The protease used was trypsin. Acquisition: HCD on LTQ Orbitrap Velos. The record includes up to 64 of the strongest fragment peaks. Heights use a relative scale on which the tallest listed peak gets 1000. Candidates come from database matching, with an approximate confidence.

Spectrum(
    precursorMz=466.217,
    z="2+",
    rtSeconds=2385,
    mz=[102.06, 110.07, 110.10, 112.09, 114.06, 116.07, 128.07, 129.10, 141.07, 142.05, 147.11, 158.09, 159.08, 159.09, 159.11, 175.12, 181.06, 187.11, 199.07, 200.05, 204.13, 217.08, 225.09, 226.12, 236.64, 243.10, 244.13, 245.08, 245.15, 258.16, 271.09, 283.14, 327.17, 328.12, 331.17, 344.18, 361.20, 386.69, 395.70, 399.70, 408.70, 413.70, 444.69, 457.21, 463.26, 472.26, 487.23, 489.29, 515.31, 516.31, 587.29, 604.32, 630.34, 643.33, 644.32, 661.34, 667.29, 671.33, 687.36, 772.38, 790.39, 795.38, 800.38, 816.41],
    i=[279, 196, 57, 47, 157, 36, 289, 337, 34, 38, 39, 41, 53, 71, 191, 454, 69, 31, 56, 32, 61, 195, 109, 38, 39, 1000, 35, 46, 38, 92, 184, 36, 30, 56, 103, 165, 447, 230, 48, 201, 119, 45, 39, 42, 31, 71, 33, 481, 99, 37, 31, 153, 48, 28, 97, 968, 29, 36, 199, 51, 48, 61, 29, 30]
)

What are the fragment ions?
{"y(1)+": 175.12, "y(2)+": 361.20, "y(3)+": 489.29, "y(4)+": 604.32, "y(5)+": 661.34, "y(5)++": 331.17, "y(6)+": 790.39, "y(6)++": 395.70, "b(1)+": 142.05, "b(2)+": 271.09, "b(3)+": 328.12, "y(1)-NH3+": 158.09, "y(3)-NH3+": 472.26, "y(4)-NH3+": 587.29, "y(5)-H2O+": 643.33, "y(5)-NH3+": 644.32, "y(6)-H2O+": 772.38, "y(6)-H2O++": 386.69, "a(1)+": 114.06, "a(2)+": 243.10, "precursor-H2O++": 457.21, "int DK": 244.13, "int GDKW": 487.23, "Imm-E": 102.06, "Imm-R-NH3": 112.09, "Imm-W": 159.09}

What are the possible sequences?
(+26.02)-DEGDKWR [0.90]

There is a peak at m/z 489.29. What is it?
The peak at m/z 489.29 is assigned to y(3)+, which represents the last 3 residues (KWR), charge 1+.

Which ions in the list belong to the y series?
y1, y2, y3, y4, y5 and y6.